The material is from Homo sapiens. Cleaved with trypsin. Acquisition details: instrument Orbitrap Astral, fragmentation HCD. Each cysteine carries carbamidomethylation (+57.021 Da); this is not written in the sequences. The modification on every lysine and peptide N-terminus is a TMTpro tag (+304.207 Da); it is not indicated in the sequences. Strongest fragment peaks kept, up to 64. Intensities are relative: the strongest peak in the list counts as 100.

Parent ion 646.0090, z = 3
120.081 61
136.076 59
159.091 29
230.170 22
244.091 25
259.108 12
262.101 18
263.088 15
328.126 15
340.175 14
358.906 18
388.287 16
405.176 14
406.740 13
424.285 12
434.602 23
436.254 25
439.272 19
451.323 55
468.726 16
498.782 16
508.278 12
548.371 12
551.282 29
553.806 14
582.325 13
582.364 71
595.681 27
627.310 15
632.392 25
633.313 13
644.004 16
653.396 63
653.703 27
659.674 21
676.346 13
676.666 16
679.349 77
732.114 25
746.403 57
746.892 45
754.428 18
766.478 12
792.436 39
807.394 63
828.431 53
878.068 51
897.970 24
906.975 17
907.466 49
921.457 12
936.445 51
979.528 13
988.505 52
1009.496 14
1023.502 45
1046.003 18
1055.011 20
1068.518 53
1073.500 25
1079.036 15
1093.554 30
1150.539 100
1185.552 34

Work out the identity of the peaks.
451.32 → y1 +K
582.36 → y2 +M
653.40 → y3 +A
766.48 → y4 +I
436.25 → b1 +M
551.28 → b2 +D
679.35 → b3 +Q
807.39 → b4 +Q
936.45 → b5 +E
405.18 → internal-QEF
120.08 → Imm-F

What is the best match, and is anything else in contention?
MDQQEFSIAMK
Certainty: 0.99